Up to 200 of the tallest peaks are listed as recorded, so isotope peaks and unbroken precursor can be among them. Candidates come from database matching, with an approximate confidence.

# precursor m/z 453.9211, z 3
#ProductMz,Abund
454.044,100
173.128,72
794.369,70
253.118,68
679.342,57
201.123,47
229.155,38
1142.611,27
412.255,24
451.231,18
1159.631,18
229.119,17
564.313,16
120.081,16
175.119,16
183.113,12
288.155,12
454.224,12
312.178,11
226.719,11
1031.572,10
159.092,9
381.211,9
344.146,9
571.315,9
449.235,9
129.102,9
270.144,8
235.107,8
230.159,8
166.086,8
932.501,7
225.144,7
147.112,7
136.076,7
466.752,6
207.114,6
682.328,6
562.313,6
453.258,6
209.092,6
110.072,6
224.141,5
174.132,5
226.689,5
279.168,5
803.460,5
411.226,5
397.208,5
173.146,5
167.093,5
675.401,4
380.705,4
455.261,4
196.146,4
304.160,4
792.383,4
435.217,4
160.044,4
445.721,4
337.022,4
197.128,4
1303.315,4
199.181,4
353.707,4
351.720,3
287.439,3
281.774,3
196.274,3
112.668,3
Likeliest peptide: SLQVEQLLHHR
P(correct): 99%
Modified residues: none
Share of listed intensity explained: 29%
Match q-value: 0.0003
From protein: Spermidine synthase (SRM, P19623)
Observed mass: 1358.741 Da
Peptide ends: one end was not made by the enzyme
Residues the ladder does not order: S1-L2
Fragment matches:
* 175.119 = y1
* 312.178 = y2
* 449.235 = y3
* 562.313 = y4
* 675.401 = y5
* 803.460 = y6
* 932.501 = y7
* 466.752 = y7 2+
* 1031.572 = y8
* 1159.631 = y9
* 201.123 = b2
* 1142.611 = y9-NH3
* 571.315 = y9-H2O 2+
* 183.113 = b2-H2O
* 411.226 = b4-NH3
* 173.128 = a2
* 110.072 = imm. H
* 174.132 = a2 iso1

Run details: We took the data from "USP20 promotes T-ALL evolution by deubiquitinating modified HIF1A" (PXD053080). Species of origin: Homo sapiens. Conditions of this sample: material: cell lysate immunoprecipitate; genotype: USP20-Flag overexpression; treatment: anti-Flag (USP20-Flag) pull-down. Digestion enzyme: trypsin. Measured on Orbitrap Exploris 480. Multiply charged fragments may be listed at their singly charged m/z, since the data were charge-deconvoluted.